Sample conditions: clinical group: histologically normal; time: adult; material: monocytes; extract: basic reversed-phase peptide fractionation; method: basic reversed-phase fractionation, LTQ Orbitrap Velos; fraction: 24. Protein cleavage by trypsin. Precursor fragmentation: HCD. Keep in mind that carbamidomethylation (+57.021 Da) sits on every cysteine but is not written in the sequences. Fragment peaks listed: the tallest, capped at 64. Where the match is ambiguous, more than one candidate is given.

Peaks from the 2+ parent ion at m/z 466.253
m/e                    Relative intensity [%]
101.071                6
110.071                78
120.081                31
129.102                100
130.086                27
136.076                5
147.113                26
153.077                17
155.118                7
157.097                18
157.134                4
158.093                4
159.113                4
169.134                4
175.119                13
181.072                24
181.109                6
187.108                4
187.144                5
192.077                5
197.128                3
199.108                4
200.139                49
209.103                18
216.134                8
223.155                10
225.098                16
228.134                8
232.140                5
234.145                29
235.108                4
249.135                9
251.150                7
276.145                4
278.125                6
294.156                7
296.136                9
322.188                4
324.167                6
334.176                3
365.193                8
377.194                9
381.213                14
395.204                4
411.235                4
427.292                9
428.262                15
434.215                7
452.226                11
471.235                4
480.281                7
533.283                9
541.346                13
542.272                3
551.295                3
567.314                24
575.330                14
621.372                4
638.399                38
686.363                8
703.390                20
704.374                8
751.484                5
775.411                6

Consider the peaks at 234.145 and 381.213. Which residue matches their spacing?
Observed difference: 147.068. Matching residue: phenylalanine (F). Residue mass: 147.068.

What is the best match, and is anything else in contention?
[Carbamyl]-IAHSVFSK
Conf.: very strong, 99%

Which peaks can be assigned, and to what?
110.071 = Imm-H; 120.081 = Imm-F; 129.102 = a1; 130.086 = y1-17; 147.113 = y1; 157.097 = b1; 159.113 = int(SV-28); 181.109 = int(AH-28); 187.108 = int(SV); 200.139 = a2; 209.103 = int(AH); 216.134 = y2-18; 225.098 = int(HS); 228.134 = b2; 234.145 = y2; 235.108 = int(FS); 278.125 = int(AHS-18); 296.136 = int(AHS); 324.167 = int(HSV); 334.176 = int(SVF); 365.193 = b3; 381.213 = y3; 395.204 = int(AHSV); 434.215 = b4-18; 452.226 = b4; 471.235 = int(HSVF); 480.281 = y4; 533.283 = b5-18; 551.295 = b5; 567.314 = y5; 686.363 = y6-18; 704.374 = y6; 775.411 = y7

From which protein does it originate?
Long-chain fatty acid transport protein 1 (SLC27A1, Q6PCB7), residues 476 to 483.

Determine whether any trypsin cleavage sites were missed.
The peptide contains none.

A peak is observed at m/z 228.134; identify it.
It is b2 at m/z 228.134: the first 2 residues (IA), charge 1+.

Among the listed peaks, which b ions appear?
b1, b2, b3, b4 and b5.